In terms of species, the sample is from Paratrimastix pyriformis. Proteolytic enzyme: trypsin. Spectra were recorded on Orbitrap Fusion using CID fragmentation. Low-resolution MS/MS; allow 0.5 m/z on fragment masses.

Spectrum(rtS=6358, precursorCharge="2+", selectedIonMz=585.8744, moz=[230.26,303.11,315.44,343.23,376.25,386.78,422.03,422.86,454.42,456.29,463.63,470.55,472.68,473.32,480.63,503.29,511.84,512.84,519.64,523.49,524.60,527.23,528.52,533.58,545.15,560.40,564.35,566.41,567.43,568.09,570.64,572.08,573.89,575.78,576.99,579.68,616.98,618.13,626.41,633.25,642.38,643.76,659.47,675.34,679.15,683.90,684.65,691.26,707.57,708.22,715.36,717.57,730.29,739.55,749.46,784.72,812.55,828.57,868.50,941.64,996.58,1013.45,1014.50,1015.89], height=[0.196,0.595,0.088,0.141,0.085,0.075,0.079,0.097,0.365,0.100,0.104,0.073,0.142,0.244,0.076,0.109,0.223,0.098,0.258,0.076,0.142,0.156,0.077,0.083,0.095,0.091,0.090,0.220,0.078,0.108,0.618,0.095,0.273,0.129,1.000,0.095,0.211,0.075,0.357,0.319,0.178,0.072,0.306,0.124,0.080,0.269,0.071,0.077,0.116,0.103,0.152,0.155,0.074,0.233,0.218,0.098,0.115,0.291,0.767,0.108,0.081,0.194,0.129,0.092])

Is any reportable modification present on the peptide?
Yes, this peptide has a TMT 6/10/11-plex tag on the N-terminus.

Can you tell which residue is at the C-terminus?
Arginine (R).

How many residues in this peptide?
The peptide is 8 residues long.

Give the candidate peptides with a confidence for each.
(tmt)-LLAVIEQR
Reliability: almost certain, 99%

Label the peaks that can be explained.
{"303.11": "y2", "343.23": "b1", "456.29": "b2", "527.23": "y4-H2O or b3", "545.15": "y4", "576.99": "parent-H2O++", "626.41": "b4", "715.36": "y6", "739.55": "b5", "828.57": "y7", "868.50": "b6", "996.58": "b7"}